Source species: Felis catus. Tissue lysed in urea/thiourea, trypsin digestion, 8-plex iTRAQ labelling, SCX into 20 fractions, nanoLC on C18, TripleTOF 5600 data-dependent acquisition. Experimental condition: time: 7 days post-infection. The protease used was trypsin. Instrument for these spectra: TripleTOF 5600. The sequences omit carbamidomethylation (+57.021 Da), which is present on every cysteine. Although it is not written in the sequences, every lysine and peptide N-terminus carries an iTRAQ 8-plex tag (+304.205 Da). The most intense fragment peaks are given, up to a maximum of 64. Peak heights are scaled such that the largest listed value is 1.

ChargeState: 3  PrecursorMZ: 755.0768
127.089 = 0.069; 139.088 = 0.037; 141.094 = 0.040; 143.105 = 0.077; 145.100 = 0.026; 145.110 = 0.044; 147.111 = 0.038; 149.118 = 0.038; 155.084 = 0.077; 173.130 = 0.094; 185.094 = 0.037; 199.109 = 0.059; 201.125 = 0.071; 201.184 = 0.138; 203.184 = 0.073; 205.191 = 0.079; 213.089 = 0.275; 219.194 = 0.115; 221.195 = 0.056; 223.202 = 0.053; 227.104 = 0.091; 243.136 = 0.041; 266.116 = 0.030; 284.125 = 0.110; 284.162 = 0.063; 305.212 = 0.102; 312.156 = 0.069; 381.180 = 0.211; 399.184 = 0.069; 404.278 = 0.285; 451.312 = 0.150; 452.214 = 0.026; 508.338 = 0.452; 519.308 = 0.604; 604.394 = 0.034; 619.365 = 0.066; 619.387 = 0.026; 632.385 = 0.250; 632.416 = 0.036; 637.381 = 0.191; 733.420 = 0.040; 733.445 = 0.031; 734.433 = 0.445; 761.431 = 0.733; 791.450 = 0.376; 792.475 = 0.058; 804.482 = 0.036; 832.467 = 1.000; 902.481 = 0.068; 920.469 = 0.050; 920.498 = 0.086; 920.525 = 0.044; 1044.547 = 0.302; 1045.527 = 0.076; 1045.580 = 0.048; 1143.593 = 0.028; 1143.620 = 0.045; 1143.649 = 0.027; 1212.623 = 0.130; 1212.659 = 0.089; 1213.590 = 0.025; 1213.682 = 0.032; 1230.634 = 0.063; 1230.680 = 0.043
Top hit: VDIEAPDVSLEGPEGK - 50%; or VDLEAPDVSLEGPEGK - 50%
The I/L forms fit the peaks equally well.
Measured neutral mass: 2262.209 Da
What each peak is for the first candidate:
201.125 int(SL)
227.104 int(PE)
284.125 int(APD)
305.212 whole tag
312.156 int(PDV)
399.184 int(PDVS)
404.278 b1
451.312 y1
508.338 y2
519.308 b2
604.394 a3
619.365 y3-H2O
632.385 b3
637.381 y3
734.433 y4
761.431 b4
791.450 y5
832.467 b5
902.481 y6-H2O
920.498 y6
1044.547 b7
1143.620 b8
1212.659 b9-H2O
1230.634 b9